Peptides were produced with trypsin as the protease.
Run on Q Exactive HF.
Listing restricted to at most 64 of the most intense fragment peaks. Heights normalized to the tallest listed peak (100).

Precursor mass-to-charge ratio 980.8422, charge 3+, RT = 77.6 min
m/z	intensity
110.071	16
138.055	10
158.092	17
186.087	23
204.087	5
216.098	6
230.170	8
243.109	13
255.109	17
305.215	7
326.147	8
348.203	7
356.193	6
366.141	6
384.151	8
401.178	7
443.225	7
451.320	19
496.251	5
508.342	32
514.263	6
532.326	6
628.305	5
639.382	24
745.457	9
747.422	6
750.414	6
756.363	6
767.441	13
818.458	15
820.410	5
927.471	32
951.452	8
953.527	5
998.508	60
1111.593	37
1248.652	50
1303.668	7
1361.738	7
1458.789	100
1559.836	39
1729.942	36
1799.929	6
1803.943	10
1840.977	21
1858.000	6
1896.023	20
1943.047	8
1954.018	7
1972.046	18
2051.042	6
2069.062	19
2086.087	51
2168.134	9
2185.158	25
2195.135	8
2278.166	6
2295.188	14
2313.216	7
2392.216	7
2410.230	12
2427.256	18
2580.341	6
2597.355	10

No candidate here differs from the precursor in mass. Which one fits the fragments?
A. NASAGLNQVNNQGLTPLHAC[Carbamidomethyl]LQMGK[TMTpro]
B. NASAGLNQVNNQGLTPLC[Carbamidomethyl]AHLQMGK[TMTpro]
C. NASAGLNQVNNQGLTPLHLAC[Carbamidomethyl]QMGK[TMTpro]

NASAGLNQVNNQGLTPLHLAC[Carbamidomethyl]QMGK[TMTpro], labeled C.

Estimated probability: 0.99
Peak annotations: y1 (451.32), y2 (508.34), y3 (639.38), y4 (767.44), y5 (927.47), y6 (998.51), y7 (1111.59), y8 (1248.65), y9 (1361.74), y10 (1458.79), y11 (1559.84), y13 (1729.94), y14 (1858.00), y15 (1972.05), y16 (2086.09), y17 (2185.16), y18 (2313.22), y19 (2427.26), y21 (2597.36), b2 (186.09), b5 (401.18), b6 (514.26), b7 (628.31), b8 (756.36), y4-NH3 (750.41), y14-NH3 (1840.98), y15-H2O (1954.02), y16-NH3 (2069.06), y17-NH3 (2168.13), y18-H2O (2295.19), y19-NH3 (2410.23), y21-NH3 (2580.34), b3-H2O (255.11), b4-H2O (326.15), b5-NH3 (384.15), b6-H2O (496.25), a2 (158.09), internal SAG (216.10), internal NQ (243.11), internal PLH (348.20), internal LNQ (356.19), internal PLHLA (532.33), imm H (110.07), cleaved tag (305.22)